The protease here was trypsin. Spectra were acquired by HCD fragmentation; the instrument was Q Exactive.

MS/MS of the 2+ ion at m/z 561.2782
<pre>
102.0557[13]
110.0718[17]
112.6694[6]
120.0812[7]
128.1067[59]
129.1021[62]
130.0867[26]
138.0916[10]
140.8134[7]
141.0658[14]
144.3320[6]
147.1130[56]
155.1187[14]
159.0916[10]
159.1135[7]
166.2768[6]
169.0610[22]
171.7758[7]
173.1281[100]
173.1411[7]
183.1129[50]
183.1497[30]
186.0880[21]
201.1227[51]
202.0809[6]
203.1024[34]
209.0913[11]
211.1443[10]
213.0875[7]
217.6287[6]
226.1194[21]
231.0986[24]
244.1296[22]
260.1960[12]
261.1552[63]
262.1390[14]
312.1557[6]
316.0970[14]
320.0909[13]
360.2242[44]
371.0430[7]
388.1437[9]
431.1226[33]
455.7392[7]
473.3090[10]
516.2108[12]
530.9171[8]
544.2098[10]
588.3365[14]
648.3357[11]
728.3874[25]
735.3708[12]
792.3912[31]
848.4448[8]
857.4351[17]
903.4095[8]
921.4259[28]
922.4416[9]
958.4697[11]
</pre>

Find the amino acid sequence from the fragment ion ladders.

In neutral form, the 2+ precursor at m/z 561.2782 has a mass of 1120.542 Da.

For the y series, read from the C-terminus and start from water plus a proton (19.018):
y1 147.1130: +128.0952 = K
y2 261.1552: +114.0422 = N
y3 360.2242: +99.0690 = V
y4 473.3090: +113.0848 = L/I
y5 588.3365: +115.0275 = D
y6 735.3708: +147.0343 = M(+15.99)
y7 792.3912: +57.0204 = G
y8 921.4259: +129.0347 = E
From the final y ion to the full peptide (MH+): 200.12 = possibly L/I + S, or T + V

Combined: {200.12}EGM(+15.99)DLVNK. These steps give only the mass of each gap. Mass does not tell L from I, so L stands for either.

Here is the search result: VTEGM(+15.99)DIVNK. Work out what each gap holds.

VT accounts for the 200.12 gap (calc. 200.116).
Peptide mass: 1120.543 Da (calculated).

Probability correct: 0.99
Matched peaks: {"173.1281": "a2", "261.1552": "y2", "129.1021": "y1-H2O", "147.1130": "y1", "201.1227": "b2", "183.1129": "b2-H2O", "360.2242": "y3", "203.1024": "internal-TE-CO", "792.3912": "y7", "921.4259": "y8", "130.0867": "y1-NH3", "231.0986": "internal-TE", "244.1296": "y2-NH3", "857.4351": "y8-CH4SO", "588.3365": "y5", "102.0557": "E immonium", "320.0909": "internal-GM(+15.99)D", "516.2108": "b5-H2O", "735.3708": "y6", "473.3090": "y4", "213.0875": "internal-TE-H2O", "312.1557": "b3-H2O"}